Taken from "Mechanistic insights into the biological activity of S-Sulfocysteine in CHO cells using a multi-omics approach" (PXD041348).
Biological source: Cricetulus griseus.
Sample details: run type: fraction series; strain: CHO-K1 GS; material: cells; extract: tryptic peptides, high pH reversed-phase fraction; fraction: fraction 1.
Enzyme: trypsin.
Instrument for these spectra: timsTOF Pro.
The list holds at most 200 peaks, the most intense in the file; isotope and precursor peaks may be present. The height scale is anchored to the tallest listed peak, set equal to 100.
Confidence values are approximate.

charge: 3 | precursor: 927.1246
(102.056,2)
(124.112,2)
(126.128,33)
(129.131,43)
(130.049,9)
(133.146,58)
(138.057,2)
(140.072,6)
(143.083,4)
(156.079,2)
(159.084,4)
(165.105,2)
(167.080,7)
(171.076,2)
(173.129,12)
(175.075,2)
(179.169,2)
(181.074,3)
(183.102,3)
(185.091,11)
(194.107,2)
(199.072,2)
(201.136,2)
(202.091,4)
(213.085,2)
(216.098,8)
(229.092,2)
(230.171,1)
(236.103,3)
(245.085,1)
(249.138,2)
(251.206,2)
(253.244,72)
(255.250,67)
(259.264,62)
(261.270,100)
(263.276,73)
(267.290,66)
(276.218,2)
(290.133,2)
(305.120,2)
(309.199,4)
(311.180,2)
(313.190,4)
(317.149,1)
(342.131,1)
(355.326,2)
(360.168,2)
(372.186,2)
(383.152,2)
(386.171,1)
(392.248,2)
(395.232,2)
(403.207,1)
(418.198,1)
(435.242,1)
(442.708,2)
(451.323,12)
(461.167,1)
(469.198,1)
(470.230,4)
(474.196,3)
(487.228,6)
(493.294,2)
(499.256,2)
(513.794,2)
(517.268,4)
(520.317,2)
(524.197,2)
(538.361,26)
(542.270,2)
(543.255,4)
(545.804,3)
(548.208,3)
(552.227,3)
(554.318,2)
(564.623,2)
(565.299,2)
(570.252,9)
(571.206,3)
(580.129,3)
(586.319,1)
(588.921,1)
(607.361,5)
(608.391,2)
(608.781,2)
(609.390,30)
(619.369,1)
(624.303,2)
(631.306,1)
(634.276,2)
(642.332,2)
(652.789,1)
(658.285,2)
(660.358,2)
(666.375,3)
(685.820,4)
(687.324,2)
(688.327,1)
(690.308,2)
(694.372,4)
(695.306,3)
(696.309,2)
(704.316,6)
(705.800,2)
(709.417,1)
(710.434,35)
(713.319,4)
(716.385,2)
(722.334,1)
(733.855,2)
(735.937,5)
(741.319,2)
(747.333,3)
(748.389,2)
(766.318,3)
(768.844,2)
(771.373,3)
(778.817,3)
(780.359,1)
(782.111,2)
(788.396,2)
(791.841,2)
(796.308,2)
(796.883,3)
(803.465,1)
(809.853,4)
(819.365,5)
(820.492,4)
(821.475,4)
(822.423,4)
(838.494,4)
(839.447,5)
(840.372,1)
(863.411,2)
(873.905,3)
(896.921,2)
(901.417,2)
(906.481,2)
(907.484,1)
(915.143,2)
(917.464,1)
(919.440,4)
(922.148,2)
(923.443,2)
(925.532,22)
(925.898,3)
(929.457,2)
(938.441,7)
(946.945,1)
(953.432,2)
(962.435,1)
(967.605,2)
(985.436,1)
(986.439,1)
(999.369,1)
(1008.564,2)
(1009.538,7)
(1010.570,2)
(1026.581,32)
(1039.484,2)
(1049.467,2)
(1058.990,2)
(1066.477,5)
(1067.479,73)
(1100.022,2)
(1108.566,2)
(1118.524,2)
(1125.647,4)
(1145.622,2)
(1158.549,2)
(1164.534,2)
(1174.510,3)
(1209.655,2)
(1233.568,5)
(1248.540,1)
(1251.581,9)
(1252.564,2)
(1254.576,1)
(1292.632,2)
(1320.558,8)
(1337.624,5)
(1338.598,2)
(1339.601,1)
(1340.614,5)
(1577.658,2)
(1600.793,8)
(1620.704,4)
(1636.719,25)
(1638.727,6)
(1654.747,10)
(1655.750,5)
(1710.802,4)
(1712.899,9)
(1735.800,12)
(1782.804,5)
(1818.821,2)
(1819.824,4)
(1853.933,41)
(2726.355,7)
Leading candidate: (tmtpro)-SQSSEDEPSSSQTVTSQTASK(tmtpro) (99%)
Protein match: Torsin-1A-interacting protein 1 (Tor1aip1, A0A9J7G567)
Protein's organism: Cricetulus griseus
Observed mass: 2778.352 Da
Peak annotations: 1067.479 b7 | 133.146 tag reporter | 129.131 tag reporter | 710.434 y4 | 126.128 tag reporter | 1026.581 y7 | 609.390 y3 | 538.361 y2 | 1636.719 b13-H2O | 1735.800 b14-H2O | 451.323 y1 | 1654.747 b13 | 1712.899 y14 | 1251.581 b9 | 938.441 b6 | 1009.538 y7-NH3 | 1655.750 b13 13C | 1233.568 b9-H2O | 838.494 y5 | 1125.647 y8 | 821.475 y5-NH3 | 694.372 b4 | 820.492 y5-H2O | 666.375 a4 | 1164.534 b8 | 102.056 imm. E | 554.318 y8-H2O++ | 1049.467 b7-H2O | 392.248 b1 | 1338.598 b10 | 1039.484 a7 | 1209.655 y9-NH3 | 513.794 y7++ | 1008.564 y7-H2O | 317.149 int(SQT) | 342.131 int(DEP) | 1339.601 b10 13C